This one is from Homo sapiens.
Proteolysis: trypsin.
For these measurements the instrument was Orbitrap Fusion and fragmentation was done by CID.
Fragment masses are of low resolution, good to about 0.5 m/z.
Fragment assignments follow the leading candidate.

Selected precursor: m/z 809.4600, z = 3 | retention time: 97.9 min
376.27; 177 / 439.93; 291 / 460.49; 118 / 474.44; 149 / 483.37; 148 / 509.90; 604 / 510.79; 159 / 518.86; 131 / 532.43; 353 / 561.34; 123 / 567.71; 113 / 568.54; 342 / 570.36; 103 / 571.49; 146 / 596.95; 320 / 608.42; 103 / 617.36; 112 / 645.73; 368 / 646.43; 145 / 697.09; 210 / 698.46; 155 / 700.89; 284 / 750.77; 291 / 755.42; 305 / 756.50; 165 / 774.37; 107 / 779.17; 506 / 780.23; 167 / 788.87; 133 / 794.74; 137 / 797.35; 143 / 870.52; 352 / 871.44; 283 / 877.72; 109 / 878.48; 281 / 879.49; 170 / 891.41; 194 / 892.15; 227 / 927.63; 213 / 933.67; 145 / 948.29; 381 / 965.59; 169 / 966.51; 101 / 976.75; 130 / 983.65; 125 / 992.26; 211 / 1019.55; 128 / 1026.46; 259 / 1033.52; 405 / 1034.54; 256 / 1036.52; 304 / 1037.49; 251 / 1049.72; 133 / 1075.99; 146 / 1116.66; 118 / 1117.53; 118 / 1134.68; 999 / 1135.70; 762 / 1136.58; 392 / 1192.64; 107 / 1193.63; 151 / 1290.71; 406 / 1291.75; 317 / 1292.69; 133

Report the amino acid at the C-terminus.
The residue is lysine (K).

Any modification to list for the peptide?
Yes. To report: a TMT 6/10/11-plex tag on the N-terminus and a TMT 6/10/11-plex tag on K19.

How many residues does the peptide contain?
It contains 19 residues.

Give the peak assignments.
376.27: y1+; 532.43: y3+; 645.73: y4+; 700.89: b11++; 750.77: b12++; 755.42: y5-H2O+ or b5-NH3+; 779.17: b13++; 870.52: y6+; 891.41: b15++; 927.63: y7+; 948.29: b16++; 976.75: b17++; 992.26: y17++; 1026.46: b18++ or y8+; 1049.72: y18++

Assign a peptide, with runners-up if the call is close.
* (+229.16)-VDATRPEATTEVGPQIGVK(+229.16): very high, 99%

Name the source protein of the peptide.
Msx2-interacting protein (SPEN, Q96T58), residues 2006 to 2024.

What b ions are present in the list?
b11, b12, b13, b15, b16 and b17.

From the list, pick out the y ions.
y1, y3, y4, y6, y7, y17 and y18.